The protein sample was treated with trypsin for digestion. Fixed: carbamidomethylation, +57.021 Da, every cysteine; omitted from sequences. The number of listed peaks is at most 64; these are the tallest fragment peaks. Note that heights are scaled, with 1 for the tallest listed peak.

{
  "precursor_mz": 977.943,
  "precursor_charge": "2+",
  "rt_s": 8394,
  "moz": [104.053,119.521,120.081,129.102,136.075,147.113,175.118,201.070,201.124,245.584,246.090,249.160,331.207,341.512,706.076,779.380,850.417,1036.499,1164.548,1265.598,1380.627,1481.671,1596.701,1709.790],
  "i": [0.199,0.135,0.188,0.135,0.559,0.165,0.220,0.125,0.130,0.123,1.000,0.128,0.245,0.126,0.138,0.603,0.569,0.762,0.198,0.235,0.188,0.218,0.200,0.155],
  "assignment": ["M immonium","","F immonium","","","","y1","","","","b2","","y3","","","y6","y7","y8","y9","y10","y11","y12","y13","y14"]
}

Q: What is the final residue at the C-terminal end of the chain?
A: Arginine (R)

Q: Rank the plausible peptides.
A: MNIDTDTQWAFWDGVR
Estimated confidence: 99%
Other possibilities: none close

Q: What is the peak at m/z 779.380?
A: The ion y6 gives the peak at m/z 779.380; it corresponds to the last 6 residues (FWDGVR), charge 1+.

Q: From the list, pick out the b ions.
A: b2.